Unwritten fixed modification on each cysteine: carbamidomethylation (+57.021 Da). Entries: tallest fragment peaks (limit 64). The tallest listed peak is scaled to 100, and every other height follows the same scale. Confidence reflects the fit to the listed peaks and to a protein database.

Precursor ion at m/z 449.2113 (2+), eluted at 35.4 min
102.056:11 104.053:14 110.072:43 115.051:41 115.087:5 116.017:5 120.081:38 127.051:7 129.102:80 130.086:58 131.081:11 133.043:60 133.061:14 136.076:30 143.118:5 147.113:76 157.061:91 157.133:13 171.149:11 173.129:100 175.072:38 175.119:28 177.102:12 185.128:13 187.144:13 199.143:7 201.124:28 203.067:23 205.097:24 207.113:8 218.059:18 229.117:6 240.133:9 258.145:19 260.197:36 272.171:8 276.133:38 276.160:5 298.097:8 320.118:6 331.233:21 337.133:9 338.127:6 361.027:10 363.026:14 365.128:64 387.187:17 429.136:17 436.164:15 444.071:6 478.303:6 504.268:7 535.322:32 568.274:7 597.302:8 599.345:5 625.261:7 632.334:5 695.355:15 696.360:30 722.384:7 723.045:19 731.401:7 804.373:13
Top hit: SDCGFALK (prob. 0.99)
Elemental formula: C38H60N10O13S | Error: +2.1 ppm | Bonds covered: 6 of 7 | Precursor neutral mass: 896.408 Da | Order taken from the database: S1-D2
Interpreted peaks:
- 120.08: F immonium
- 129.10: y1-H2O
- 130.09: y1-NH3
- 133.04: C(cam) immonium
- 147.11: y1
- 175.07: a2
- 203.07: b2
- 260.20: y2
- 276.13: internal-GFA
- 331.23: y3
- 365.13: internal-CGF
- 436.16: internal-CGFA
- 478.30: y4
- 535.32: y5
- 695.36: y6

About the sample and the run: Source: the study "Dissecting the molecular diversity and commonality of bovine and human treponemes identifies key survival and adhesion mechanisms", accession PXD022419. Recorded for this sample: material: cell pellet. For digestion, trypsin was used. Instrument of acquisition: Q Exactive.